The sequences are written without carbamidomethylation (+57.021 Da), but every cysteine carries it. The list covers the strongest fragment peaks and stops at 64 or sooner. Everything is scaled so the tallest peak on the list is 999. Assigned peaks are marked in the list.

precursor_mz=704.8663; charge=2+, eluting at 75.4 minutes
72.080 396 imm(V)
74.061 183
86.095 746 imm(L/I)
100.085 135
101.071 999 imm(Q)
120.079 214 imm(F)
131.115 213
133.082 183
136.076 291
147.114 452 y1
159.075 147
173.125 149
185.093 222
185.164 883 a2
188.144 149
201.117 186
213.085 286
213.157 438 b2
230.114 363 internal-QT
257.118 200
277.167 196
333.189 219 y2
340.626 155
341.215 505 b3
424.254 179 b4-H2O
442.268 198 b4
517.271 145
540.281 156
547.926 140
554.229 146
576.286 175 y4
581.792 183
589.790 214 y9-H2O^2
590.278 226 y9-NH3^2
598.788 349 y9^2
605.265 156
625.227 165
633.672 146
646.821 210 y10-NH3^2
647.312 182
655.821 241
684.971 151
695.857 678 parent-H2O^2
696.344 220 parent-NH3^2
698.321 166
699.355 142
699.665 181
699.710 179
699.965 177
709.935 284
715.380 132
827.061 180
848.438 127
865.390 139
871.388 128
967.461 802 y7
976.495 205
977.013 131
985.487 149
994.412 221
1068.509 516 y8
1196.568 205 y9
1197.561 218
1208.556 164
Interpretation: VLQTPFFNEWK
Confidence in the match: 99%
PTMs: none; Molecular formula: C69H97N15O17; Explained intensity: 55%; Bonds covered: 6 of 10; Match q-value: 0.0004; Protein match: Putative nitronate monooxygenase (L484_010808, W9SAP4); Location: 238-248; Observed mass: 1407.718 Da; Residues whose order the peaks leave open: V1-L2, P5-F7, N8-E9

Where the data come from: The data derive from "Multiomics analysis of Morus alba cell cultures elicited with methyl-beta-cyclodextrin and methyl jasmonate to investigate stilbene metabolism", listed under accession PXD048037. The sample material stems from Morus alba. The sample: material: suspension culture cells; extract: total protein, phenol extraction, tryptic digest. The proteins had been digested by trypsin. The fragmentation method was CID, and the measurements were made on 6550 iFunnel Q-TOF LC/MS.